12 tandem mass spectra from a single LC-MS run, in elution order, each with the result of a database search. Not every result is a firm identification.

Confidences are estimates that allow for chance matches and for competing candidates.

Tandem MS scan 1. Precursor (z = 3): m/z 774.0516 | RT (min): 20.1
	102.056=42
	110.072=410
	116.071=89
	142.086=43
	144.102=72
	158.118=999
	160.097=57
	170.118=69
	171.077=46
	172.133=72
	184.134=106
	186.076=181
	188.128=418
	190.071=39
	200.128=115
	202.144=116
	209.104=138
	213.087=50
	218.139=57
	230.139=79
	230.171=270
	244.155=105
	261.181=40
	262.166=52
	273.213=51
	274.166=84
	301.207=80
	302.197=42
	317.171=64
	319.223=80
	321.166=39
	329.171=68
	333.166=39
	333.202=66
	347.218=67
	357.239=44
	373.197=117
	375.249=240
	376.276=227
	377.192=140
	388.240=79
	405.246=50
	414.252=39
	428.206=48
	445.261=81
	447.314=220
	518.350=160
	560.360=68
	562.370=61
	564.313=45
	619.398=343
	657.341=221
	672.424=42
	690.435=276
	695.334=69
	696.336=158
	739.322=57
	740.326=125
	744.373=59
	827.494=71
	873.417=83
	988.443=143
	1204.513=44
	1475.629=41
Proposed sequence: [+229.1629]-ASGPDSEN[+0.9840]SETSTHATAAK[+229.1629] (0.99)
Mods: a TMT 6/10/11-plex tag on the N-terminus, deamidation on N8 and a TMT 6/10/11-plex tag on K19; Formula: C89[13C]8H156N24[15N]2O39; Monoisotopic mass: 2319.1232 Da; Precursor mass error: +4.2 ppm; Bond coverage: 14 of 18
Ions assigned: imm E at 102.056 | imm H at 110.072 | intact tag at 230.171 | a1 at 273.213 | b1 at 301.207 | y1 at 376.276 | b2 at 388.240 | y6-H2O^2+ at 405.246 | y6^2+ at 414.252 | b3 at 445.261 | y2 at 447.314 | y3 at 518.350 | y4 at 619.398 | b5 at 657.341 | y5-H2O at 672.424 | y5 at 690.435 | b6 at 744.373 | y6 at 827.494 | b7 at 873.417 | b8 at 988.443 | b10 at 1204.513 | b13-H2O at 1475.629

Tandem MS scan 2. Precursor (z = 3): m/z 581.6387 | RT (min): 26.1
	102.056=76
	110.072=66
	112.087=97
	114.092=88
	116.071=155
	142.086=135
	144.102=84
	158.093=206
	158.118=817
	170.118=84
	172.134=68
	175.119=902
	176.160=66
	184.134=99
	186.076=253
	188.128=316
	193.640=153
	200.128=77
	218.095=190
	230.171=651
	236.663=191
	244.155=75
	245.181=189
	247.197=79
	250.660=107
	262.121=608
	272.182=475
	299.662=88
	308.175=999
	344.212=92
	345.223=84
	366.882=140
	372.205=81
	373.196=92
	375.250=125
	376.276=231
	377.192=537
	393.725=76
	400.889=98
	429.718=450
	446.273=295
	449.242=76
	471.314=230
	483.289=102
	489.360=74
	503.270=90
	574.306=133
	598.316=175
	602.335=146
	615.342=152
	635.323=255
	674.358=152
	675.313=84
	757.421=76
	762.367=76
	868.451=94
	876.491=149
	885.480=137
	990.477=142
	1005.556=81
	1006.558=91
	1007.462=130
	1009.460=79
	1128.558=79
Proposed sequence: [+229.1629]-RNDQDQD[-18.0106]TITGLR (0.75) / [+229.1629]-RNDQDQDT[-18.0106]ITGLR (0.10) / something unlisted (0.15)
The peaks do not settle the modification site.
Ions assigned for the first candidate: imm R-NH3 at 112.087 | y1-NH3 at 158.093 | y1 at 175.119 | b1^2+ at 193.640 | intact tag at 230.171 | b2^2+ at 250.660 | b3-NH3^2+ at 299.662 | b3^2+ at 308.175 | y3 at 345.223 | b4^2+ at 372.205 | b5^2+ at 429.718 | y4 at 446.273 | b2-NH3 at 483.289 | b3-NH3 at 598.316 | b3 at 615.342 | y7 at 757.421 | y8-NH3 at 868.451 | y8 at 885.480 | y10 at 1128.558

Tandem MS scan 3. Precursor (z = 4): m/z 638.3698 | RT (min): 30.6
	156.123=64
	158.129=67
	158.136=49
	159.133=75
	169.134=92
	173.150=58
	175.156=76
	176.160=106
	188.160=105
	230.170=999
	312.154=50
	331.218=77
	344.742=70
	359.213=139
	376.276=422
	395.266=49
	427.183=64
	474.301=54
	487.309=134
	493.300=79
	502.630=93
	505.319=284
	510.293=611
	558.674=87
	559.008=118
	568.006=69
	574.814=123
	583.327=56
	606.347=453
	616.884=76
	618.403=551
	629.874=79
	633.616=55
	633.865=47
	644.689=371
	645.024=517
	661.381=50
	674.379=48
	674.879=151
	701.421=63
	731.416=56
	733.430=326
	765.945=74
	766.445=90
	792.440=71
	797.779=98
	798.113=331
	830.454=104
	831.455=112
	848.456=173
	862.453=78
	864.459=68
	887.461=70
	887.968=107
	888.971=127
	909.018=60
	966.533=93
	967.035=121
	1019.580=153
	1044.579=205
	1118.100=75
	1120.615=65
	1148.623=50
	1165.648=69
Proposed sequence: [+229.1629]-EK[+229.1629]TSDEK[+229.1629]PVDDIEK[+229.1629] as its M+1 isotope (0.99)
Mods: a TMT 6/10/11-plex tag on the N-terminus, a TMT 6/10/11-plex tag on K2, a TMT 6/10/11-plex tag on K7 and a TMT 6/10/11-plex tag on K14; Formula: C100[13C]16H193N21[15N]4O37; Monoisotopic mass: 2548.4407 Da; Bond coverage: 9 of 13
Ions assigned: intact tag at 230.170 | internal PVD at 312.154 | a1 at 331.218 | b1 at 359.213 | y1 at 376.276 | internal PVDD at 427.183 | y2-H2O at 487.309 | b7^3+ at 502.630 | y2 at 505.319 | b5^2+ at 510.293 | b9^3+ at 568.006 | b6^2+ at 574.814 | b10^3+ at 606.347 | y3 at 618.403 | precursor-H2O^4+ at 633.616 | precursor-NH3^4+ at 633.865 | b11^3+ at 644.689 | b11^3+ iso1 at 645.024 | y8^2+ at 701.421 | y4 at 733.430 | y9^2+ at 765.945 | y9^2+ iso1 at 766.445 | y5-H2O at 830.454 | y5-H2O iso1 at 831.455 | y5 at 848.456 | b10^2+ at 909.018 | b11^2+ at 966.533 | b11^2+ iso1 at 967.035 | b5 at 1019.580 | y7 at 1044.579 | b6 at 1148.623

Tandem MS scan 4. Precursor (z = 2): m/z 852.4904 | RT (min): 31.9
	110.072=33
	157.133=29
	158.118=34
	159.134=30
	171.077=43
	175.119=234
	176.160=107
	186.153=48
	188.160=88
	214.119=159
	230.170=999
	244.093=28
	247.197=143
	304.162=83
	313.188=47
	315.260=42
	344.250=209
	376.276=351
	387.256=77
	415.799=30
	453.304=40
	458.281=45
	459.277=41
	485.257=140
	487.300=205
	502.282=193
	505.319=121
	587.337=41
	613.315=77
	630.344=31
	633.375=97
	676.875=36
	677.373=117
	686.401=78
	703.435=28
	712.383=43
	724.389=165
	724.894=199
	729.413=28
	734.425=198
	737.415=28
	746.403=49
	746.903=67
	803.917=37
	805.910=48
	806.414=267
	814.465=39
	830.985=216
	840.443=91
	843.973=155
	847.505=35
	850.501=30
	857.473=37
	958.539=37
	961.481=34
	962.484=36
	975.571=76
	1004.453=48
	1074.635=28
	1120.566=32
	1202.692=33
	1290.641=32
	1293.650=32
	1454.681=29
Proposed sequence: [+229.1629]-R[+0.9840]DQVQITQEK[+229.1629] (0.90)
Mods: a TMT 6/10/11-plex tag on the N-terminus, citrullination on R1 and a TMT 6/10/11-plex tag on K10; Formula: C67[13C]8H128N18[15N]2O24; Monoisotopic mass: 1702.9619 Da; Precursor mass error: +2.5 ppm; Bond coverage: 9 of 9
Ions assigned: intact tag at 230.170 | y1 at 376.276 | b1 at 387.256 | b2-NH3 at 485.257 | y2-H2O at 487.300 | b2 at 502.282 | y2 at 505.319 | b3-NH3 at 613.315 | b3 at 630.344 | y3 at 633.375 | b4-NH3 at 712.383 | b4 at 729.413 | y4 at 734.425 | b5-NH3 at 840.443 | precursor-NH3^2+ at 843.973 | y5 at 847.505 | b5 at 857.473 | y6-NH3 at 958.539 | y6 at 975.571 | y7 at 1074.635 | y8 at 1202.692

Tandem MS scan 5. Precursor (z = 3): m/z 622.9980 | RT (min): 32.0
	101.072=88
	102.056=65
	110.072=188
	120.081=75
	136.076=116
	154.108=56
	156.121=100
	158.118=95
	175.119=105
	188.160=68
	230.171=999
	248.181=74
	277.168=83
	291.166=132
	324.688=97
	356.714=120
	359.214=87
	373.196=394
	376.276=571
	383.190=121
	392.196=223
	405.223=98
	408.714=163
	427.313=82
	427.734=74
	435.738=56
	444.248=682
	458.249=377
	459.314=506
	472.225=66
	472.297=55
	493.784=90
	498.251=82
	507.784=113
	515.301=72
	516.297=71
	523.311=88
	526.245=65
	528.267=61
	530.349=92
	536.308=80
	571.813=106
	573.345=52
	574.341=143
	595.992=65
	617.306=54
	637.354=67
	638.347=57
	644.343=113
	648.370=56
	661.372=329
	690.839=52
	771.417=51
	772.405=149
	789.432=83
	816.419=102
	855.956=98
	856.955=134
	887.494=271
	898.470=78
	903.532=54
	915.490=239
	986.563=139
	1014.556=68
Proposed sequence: [+229.1629]-RFDD[-18.0106]AVVQSDM[+15.9949]K[+229.1629] (0.90)
Mods: a TMT 6/10/11-plex tag on the N-terminus, dehydration on D4, oxidation on M11 and a TMT 6/10/11-plex tag on K12; Formula: C75[13C]8H133N19[15N]2O25S; Monoisotopic mass: 1865.9711 Da; Precursor mass error: +0.6 ppm; Bond coverage: 8 of 11
Ions assigned: imm Q at 101.072 | imm F at 120.081 | intact tag at 230.171 | b3^2+ at 324.688 | b4^2+ at 373.196 | y1 at 376.276 | b5^2+ at 408.714 | b6^2+ at 458.249 | y2-CH4SO at 459.314 | b7^2+ at 507.784 | y2 at 523.311 | b8^2+ at 571.813 | y3-CH4SO at 574.341 | b3 at 648.370 | y4-CH4SO at 661.372 | y5-CH4SO at 789.432 | b5 at 816.419 | a6 at 887.494 | b6-NH3 at 898.470 | b6 at 915.490 | a7 at 986.563 | b7 at 1014.556

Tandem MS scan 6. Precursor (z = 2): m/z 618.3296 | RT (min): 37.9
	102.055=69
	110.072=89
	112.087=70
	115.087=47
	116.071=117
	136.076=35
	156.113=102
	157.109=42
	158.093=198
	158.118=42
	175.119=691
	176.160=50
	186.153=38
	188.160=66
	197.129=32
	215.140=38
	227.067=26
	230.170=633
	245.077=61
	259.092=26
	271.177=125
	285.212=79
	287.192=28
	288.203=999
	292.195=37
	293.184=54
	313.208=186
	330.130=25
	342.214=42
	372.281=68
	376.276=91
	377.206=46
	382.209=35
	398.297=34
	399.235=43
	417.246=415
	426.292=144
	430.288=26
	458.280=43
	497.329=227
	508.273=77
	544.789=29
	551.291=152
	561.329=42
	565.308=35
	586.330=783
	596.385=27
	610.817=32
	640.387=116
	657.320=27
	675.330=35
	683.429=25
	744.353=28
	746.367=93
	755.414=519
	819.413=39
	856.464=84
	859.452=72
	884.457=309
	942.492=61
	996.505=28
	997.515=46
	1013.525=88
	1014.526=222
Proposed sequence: [+229.1629]-M[+15.9949]LAE[+14.0157]DELR (0.70) / [+229.1629]-M[+15.9949]LAED[+14.0157]ELR (0.15)
The peaks do not settle the modification site.
Ions assigned for the first candidate: imm E at 102.055 | imm R-NH3 at 112.087 | y1-H2O at 157.109 | y1-NH3 at 158.093 | y1 at 175.119 | intact tag at 230.170 | y2-NH3 at 271.177 | y2 at 288.203 | internal AE[+14.0157]D at 330.130 | b1 at 377.206 | y3-H2O at 399.235 | y3 at 417.246 | b2-CH4SO at 426.292 | b3-CH4SO at 497.329 | b3 at 561.329 | precursor-CH4SO^2+ at 586.330 | b4-CH4SO at 640.387 | y5-H2O at 657.320 | y5 at 675.330 | y6 at 746.367 | b5-CH4SO at 755.414 | b5 at 819.413 | y7 at 859.452 | b6-CH4SO at 884.457

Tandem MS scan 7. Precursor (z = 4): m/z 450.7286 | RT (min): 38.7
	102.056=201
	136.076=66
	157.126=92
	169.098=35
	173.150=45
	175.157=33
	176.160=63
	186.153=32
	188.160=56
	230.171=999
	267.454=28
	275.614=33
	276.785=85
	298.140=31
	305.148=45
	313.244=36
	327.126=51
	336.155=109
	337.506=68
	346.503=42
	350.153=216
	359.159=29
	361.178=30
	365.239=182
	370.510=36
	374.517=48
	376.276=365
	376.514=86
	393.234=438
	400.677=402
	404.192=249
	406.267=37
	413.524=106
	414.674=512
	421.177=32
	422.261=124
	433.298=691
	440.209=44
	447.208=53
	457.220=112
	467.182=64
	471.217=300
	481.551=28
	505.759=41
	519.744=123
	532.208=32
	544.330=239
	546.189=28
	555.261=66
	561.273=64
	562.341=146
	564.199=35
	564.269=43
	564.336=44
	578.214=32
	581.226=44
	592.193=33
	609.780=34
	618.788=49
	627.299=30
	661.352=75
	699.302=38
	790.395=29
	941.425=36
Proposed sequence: unknown

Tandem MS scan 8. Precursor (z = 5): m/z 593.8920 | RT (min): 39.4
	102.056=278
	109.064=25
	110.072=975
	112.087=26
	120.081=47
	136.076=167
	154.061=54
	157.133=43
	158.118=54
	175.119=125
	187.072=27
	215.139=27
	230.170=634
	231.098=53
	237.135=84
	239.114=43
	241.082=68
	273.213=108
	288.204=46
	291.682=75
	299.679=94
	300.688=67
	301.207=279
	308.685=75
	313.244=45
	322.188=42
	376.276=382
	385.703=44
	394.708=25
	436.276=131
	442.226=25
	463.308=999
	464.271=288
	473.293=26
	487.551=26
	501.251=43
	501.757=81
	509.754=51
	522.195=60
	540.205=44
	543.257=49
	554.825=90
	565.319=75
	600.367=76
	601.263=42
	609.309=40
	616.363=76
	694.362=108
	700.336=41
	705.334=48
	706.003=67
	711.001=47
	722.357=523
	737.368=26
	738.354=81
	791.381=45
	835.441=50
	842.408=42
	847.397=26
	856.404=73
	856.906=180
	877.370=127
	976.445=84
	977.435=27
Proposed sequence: [+229.1629]-AYEEIADEERFEVHTEGDH[+15.9949]SK[+229.1629] (0.60) / [+229.1629]-AYEEIADEERFEVH[+15.9949]TEGDHSK[+229.1629] (0.15) / something unlisted (0.25)
The peaks do not settle the modification site.
Ions assigned for the first candidate: imm E at 102.056 | imm H at 110.072 | imm R-NH3 at 112.087 | imm F at 120.081 | imm Y at 136.076 | internal AD at 187.072 | intact tag at 230.170 | internal TE at 231.098 | internal VH at 237.135 | internal HT at 239.114 | a1 at 273.213 | y3-H2O^2+ at 299.679 | b1 at 301.207 | y3^2+ at 308.685 | y1 at 376.276 | y5-H2O^2+ at 385.703 | y5^2+ at 394.708 | a2 at 436.276 | y2 at 463.308 | b2 at 464.271 | y7^2+ at 509.754 | a3 at 565.319 | y3 at 616.363 | a4 at 694.362 | y16^3+ at 711.001 | b4 at 722.357 | b5 at 835.441 | b12-H2O^2+ at 847.397 | b12^2+ at 856.404

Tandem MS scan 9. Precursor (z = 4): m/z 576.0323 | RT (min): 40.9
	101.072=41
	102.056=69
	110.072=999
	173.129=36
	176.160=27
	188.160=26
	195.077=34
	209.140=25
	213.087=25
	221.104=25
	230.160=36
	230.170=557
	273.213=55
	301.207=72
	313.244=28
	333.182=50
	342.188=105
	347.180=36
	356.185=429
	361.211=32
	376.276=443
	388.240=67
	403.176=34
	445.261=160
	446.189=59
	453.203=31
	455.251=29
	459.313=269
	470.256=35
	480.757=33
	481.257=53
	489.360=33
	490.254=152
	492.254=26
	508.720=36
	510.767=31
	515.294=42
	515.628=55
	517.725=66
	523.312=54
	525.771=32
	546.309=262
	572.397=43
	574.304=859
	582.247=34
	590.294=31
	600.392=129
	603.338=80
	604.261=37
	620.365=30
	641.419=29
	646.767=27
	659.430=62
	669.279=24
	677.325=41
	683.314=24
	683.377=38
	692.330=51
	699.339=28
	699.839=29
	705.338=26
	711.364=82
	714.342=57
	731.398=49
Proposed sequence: [+229.1629]-ASGEHVTEEEIESLM[+15.9949]K[+229.1629] plus a calcium ion in place of two protons (+37.947 Da), site not determined (0.90)
Ions assigned: imm E at 102.056 | imm H at 110.072 | intact tag at 230.170 | a1 at 273.213 | b1 at 301.207 | b5-H2O^2+ at 347.180 | b5^2+ at 356.185 | y1 at 376.276 | b2 at 388.240 | b3 at 445.261 | y2-CH4SO at 459.313 | y2 at 523.312 | a4 at 546.309 | y3-CH4SO at 572.397 | b4 at 574.304 | b9^2+ at 604.261 | y4-CH4SO at 659.430 | b5 at 711.364

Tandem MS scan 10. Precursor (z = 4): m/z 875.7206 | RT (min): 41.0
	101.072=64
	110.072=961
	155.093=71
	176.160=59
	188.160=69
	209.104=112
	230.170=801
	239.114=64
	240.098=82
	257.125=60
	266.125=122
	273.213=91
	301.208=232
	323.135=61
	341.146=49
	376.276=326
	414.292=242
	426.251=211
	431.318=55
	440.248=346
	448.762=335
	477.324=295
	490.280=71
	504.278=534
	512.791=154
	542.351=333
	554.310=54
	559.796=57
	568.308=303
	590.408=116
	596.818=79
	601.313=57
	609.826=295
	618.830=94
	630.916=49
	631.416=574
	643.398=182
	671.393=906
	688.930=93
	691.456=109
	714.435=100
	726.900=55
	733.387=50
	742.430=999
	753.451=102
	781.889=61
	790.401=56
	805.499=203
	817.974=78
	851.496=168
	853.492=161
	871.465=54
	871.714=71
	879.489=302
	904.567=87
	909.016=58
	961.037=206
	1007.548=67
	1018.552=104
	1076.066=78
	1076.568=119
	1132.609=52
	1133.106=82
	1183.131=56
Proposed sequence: [+229.1629]-ALQEAHQQTLDDSQAEEDK[+229.1629]VNTLTK[+229.1629] (0.75) / something unlisted (0.25)
Ions assigned: imm Q at 101.072 | imm H at 110.072 | internal AH at 209.104 | intact tag at 230.170 | internal QQ at 257.125 | internal HQ at 266.125 | a1 at 273.213 | b1 at 301.208 | y1 at 376.276 | b2 at 414.292 | b6^2+ at 440.248 | y2 at 477.324 | b7^2+ at 504.278 | b3 at 542.351 | b8-NH3^2+ at 559.796 | b8^2+ at 568.308 | y3 at 590.408 | b9-H2O^2+ at 609.826 | b9^2+ at 618.830 | y7^2+ at 631.416 | a4 at 643.398 | b4 at 671.393 | y8^2+ at 688.930 | y4 at 691.456 | a5 at 714.435 | b5 at 742.430 | y9^2+ at 753.451 | b12-NH3^2+ at 781.889 | b12^2+ at 790.401 | y5 at 805.499 | y10^2+ at 817.974 | a6 at 851.496 | y11^2+ at 853.492 | precursor-NH3^4+ at 871.465 | precursor-NH3^4+ iso1 at 871.714 | b6 at 879.489 | y6 at 904.567 | y12-NH3^2+ at 909.016 | y13^2+ at 961.037 | b7 at 1007.548 | y14^2+ at 1018.552 | y15^2+ at 1076.066 | y15^2+ iso1 at 1076.568 | y16^2+ at 1132.609 | y16^2+ iso1 at 1133.106 | y17^2+ at 1183.131

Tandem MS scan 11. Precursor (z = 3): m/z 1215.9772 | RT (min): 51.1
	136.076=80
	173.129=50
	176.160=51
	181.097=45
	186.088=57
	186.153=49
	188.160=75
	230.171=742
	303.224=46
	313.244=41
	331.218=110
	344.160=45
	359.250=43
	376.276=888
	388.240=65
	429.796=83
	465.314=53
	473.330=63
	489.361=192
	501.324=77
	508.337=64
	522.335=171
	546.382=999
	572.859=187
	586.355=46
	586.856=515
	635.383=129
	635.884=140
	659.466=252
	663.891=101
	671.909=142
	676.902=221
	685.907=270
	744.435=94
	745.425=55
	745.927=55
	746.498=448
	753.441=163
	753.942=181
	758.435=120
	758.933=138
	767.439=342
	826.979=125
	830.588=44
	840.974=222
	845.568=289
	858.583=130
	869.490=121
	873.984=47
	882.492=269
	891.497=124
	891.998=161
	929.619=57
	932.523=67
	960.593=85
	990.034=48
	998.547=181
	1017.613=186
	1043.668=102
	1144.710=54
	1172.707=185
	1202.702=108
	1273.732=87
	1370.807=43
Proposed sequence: [+229.1629]-TGLK[+229.1629]ANEPTYFTVDC[+57.0215]SEAGQGDVSIGIK[+229.1629] as its M+1 isotope (0.99)
Mods: a TMT 6/10/11-plex tag on the N-terminus, a TMT 6/10/11-plex tag on K4, carbamidomethylation on C15 and a TMT 6/10/11-plex tag on K28; Formula: C151[13C]12H261N36[15N]3O52S; Monoisotopic mass: 3643.9012 Da; Bond coverage: 23 of 27
Ions assigned: imm Y at 136.076 | internal AN at 186.088 | intact tag at 230.171 | a1 at 303.224 | b1 at 331.218 | y1-NH3 at 359.250 | y1 at 376.276 | b2 at 388.240 | b4^2+ at 429.796 | b5^2+ at 465.314 | a3 at 473.330 | y2 at 489.361 | b3 at 501.324 | b6^2+ at 522.335 | y3 at 546.382 | b7^2+ at 586.856 | b8^2+ at 635.383 | b8^2+ iso1 at 635.884 | y4 at 659.466 | b9-H2O^2+ at 676.902 | b9^2+ at 685.907 | y5 at 746.498 | b10-H2O^2+ at 758.435 | b10-NH3^2+ at 758.933 | b10^2+ at 767.439 | a4 at 830.588 | b11^2+ at 840.974 | y6 at 845.568 | b4 at 858.583 | b12-H2O^2+ at 882.492 | b12^2+ at 891.497 | b12^2+ iso1 at 891.998 | b5 at 929.619 | b13-NH3^2+ at 932.523 | y7 at 960.593 | b14-NH3^2+ at 990.034 | b14^2+ at 998.547 | y8 at 1017.613 | b6 at 1043.668 | a7 at 1144.710 | b7 at 1172.707 | y10 at 1202.702 | y11 at 1273.732 | b9 at 1370.807

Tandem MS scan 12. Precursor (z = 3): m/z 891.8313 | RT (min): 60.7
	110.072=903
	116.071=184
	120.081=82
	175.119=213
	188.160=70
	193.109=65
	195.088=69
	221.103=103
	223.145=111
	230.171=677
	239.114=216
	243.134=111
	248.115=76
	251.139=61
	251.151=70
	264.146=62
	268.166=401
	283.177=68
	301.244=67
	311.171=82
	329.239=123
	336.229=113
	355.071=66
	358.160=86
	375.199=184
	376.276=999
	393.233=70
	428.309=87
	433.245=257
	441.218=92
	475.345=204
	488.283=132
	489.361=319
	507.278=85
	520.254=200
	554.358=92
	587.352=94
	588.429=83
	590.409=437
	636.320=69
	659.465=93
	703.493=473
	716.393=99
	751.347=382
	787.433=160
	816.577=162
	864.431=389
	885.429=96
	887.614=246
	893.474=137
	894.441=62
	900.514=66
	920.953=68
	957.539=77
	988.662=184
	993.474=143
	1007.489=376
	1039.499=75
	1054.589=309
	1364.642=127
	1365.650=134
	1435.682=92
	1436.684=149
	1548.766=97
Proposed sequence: [+229.1629]-YNEDLE[+14.0157]LEDAIHTAILTLK[+229.1629] (0.60) / [+229.1629]-YNEDLELE[+14.0157]DAIHTAILTLK[+229.1629] (0.25) / [+229.1629]-YNEDLELED[+14.0157]AIHTAILTLK[+229.1629] (0.05)
The peaks do not settle the modification site.
Ions assigned for the first candidate: imm H at 110.072 | internal HT-H2O at 221.103 | intact tag at 230.171 | internal HT at 239.114 | internal LE at 243.134 | internal IH at 251.151 | internal EDL at 358.160 | y1 at 376.276 | b1 at 393.233 | y2 at 489.361 | b2 at 507.278 | y8-H2O^2+ at 554.358 | y3 at 590.409 | b3 at 636.320 | y4 at 703.493 | b4 at 751.347 | y5 at 816.577 | b5 at 864.431 | b13-NH3^2+ at 885.429 | y6 at 887.614 | b14-NH3^2+ at 920.953 | y7 at 988.662 | b6 at 1007.489 | b9 at 1364.642 | b9 iso1 at 1365.650 | b10 at 1435.682 | b10 iso1 at 1436.684 | b11 at 1548.766

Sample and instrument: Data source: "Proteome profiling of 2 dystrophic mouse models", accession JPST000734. Organism of origin: Mus musculus. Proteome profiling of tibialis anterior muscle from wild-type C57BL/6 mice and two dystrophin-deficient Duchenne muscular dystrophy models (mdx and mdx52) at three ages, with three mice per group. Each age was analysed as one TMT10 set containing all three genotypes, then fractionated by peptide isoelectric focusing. The protease here was trypsin. Fragmentation: HCD; instrument: Q Exactive.